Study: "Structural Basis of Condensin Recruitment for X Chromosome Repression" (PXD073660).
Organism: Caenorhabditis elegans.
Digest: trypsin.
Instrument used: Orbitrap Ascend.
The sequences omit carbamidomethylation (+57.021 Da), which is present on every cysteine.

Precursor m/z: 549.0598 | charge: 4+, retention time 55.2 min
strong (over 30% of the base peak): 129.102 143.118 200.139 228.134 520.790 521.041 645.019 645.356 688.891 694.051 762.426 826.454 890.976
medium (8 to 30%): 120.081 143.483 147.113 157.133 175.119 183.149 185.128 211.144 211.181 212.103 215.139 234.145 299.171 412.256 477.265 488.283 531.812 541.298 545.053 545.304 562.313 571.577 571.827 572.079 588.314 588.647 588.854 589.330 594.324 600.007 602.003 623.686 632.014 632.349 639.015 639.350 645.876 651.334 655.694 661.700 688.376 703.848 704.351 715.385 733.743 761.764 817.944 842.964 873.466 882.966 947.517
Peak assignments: 147.113 [y(1)] | 488.283 [y(5)] | 651.334 [y(12)++] | 715.385 [y(13)++] | 842.964 [y(16)++] | 562.313 [y(16)+++] | 600.007 [y(17)+++] | 623.686 [y(18)+++] | 661.700 [y(19)+++] | 694.051 [y(20)+++] | 520.790 [y(20)++++] | 211.144 [b(2)] | 129.102 [y(1)-H2O] | 200.139 [y(2)-H2O] | 183.149 [a(2)] | 521.041 [y(20)++++ isotope]
Suggested sequence: LPNAIAALKDAELEQKAAQAK
ID confidence: secure
Lower-ranked matches: none
PTMs: none | Calculated mass: 2192.2165 Da | Bonds covered: 9 of 20 | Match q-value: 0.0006 | Precursor neutral mass: 2192.210 Da